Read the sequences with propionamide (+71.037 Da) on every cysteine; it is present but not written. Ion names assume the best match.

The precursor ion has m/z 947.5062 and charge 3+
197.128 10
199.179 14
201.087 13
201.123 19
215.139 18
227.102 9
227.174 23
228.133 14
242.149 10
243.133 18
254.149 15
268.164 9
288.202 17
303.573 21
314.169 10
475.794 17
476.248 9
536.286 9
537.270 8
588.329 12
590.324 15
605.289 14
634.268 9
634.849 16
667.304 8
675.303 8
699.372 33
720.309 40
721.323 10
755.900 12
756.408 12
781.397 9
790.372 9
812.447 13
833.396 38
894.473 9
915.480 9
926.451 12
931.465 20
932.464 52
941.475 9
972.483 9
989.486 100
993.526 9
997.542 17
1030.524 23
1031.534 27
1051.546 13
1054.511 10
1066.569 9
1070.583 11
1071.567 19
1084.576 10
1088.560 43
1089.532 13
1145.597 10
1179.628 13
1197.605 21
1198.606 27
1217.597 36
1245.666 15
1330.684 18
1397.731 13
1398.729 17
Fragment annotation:
y4: 476.248
y5 +E: 605.289
y6 +D: 720.309
y7 +L: 833.396
y8 +V: 932.464
y9 +G: 989.486
y10 +V: 1088.560
y11 +E: 1217.597
y12 +L: 1330.684
b2 +IT: 215.139
b10: 997.542
b11 +S: 1084.576
b13++ +LA: 634.849
b14 +E: 1397.731
b14++: 699.372
b16++ +LL: 812.447
b2-H2O: 197.128
b11-H2O: 1066.569
b12-H2O++: 590.324
LL-CO internal: 199.179
AE internal: 201.087
SL internal: 201.123
LL internal: 227.174
LGG internal: 228.133
EL internal: 243.133
LAE internal: 314.169
b14 iso1: 1398.729
Candidate peptides:
  ITFHTLGGAVSLAELLEVGVLDEETAR | very high
Molecular formula: C126H206N32O42 | Calculated mass: 2839.4967 Da | Error: +0.0 ppm | Share of listed intensity explained: 57% | Bonds covered: 14 of 26 | Protein: Epiplakin 1 (EPPK1, A0A3Q1LMV9) | Residues: 232-258 | Order not fixed by the main ion series: I1-T2, F3-V10, L12-A13, E24-R27

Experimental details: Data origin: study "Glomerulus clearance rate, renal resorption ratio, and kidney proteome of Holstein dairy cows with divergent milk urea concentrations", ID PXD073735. Source organism: Bos taurus. Conditions of this sample: strain: German Holstein; material: kidney cortex and medulla; medium: total mixed ration, 15% crude protein. The protease used was trypsin. The data come from Q Exactive HF.